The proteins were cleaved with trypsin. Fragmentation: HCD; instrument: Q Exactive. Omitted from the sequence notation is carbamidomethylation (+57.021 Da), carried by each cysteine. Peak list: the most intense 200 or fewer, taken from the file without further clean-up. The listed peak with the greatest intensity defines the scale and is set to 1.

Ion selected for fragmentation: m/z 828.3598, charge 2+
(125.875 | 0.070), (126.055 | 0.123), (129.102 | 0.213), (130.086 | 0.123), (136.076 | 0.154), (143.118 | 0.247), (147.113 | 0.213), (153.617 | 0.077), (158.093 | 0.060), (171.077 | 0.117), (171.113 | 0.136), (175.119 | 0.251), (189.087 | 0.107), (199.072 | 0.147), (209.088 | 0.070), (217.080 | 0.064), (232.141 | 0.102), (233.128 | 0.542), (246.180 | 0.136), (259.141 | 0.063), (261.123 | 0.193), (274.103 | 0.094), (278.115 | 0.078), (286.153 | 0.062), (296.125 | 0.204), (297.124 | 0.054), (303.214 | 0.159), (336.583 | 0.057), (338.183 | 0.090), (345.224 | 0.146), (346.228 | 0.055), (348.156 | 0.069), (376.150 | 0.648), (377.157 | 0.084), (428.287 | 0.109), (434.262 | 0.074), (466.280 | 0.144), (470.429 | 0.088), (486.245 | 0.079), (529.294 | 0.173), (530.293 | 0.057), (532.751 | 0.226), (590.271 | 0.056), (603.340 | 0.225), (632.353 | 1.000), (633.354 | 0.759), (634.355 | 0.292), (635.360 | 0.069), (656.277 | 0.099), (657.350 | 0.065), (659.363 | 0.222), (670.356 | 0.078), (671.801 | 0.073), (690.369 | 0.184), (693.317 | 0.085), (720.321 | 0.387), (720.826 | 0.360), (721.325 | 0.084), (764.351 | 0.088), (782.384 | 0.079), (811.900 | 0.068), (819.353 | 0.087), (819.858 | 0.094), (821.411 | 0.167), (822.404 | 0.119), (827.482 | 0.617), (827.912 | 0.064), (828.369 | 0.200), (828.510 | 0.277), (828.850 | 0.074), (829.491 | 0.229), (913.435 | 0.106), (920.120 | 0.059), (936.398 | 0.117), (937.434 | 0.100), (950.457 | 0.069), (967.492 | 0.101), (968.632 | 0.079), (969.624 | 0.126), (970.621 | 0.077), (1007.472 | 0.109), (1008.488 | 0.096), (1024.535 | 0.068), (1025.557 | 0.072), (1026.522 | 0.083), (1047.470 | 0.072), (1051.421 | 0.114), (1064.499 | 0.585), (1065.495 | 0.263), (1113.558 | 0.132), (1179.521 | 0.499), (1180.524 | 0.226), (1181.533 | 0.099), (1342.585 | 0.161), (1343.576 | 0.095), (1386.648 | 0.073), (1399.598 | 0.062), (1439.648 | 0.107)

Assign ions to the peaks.
147.11: y1
303.21: y2
466.28: y3
603.34: y4
690.37: y5
821.41: y6
950.46: y7
1007.47: y8
1064.50: y9
532.75: y9++
1179.52: y10
590.27: y10++
1342.59: y11
671.80: y11++
1439.65: y12
720.32: y12++
217.08: b2
129.10: y1-H2O
130.09: y1-NH3
1047.47: y9-NH3
199.07: b2-H2O
296.13: b3-H2O
189.09: a2
819.35: parent-H2O++
348.16: SPY internal
376.15: PYD internal
136.08: Imm-Y
720.83: y12++ isotope
721.33: y12++ 2nd isotope
819.86: parent-H2O++ isotope
1065.50: y9 isotope
1180.52: y10 isotope
1181.53: y10 2nd isotope
1343.58: y11 isotope

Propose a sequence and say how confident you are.
ESPYDGGEMSHYRK, almost certain, 99%

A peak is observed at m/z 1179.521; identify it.
m/z 1179.521 = y10; the last 10 residues (DGGEMSHYRK), charge 1+.

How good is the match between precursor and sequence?
Taking 828.3596 as the calculated m/z, the error equals +0.3 ppm.

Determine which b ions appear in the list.
b2.